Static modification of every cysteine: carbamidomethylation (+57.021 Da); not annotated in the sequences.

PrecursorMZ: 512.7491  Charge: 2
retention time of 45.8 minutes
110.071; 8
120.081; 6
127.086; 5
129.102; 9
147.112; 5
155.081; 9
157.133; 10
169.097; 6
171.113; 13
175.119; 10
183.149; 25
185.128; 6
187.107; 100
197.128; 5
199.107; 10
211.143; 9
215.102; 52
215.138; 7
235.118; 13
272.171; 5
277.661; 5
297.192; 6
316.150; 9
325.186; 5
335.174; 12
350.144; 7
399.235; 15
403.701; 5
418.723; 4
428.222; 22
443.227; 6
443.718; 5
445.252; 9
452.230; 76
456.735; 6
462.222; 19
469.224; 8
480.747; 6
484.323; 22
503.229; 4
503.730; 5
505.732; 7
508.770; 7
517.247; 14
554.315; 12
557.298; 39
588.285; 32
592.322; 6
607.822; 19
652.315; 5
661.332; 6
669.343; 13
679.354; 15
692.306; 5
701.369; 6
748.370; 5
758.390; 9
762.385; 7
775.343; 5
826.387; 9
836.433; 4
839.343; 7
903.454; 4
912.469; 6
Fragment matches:
175.119 → y1 +R
445.252 → y5
592.322 → y6 +F
679.354 → y7 +S
826.387 → y8 +M(ox)
462.222 → y9++ +P
199.107 → b2 +TP
428.222 → y5-NH3
762.385 → y8-CH4SO
171.113 → a2
480.747 → precursor-CH4SO++
120.081 → imm F
First choice: TPM(ox)SFAGAAR - very strong
Molecular formula: C43H69N13O14S
Calculated mass: 1023.4808 Da
Backbone bonds with an ion: 6 of 9
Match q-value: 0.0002
Observed mass: 1023.484 Da
Residues the ladder does not order: A6-A9
Apparently also in the isolation window: IGPGIAGGNNR (2+), giving b4 325.186, y5 517.247, y6 588.285, y7 701.369, y8 758.390, y10 912.469

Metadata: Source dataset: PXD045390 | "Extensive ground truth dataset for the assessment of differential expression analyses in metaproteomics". Proteolysis: trypsin. The instrument in this experiment was Orbitrap Exploris 480; ions were fragmented by HCD.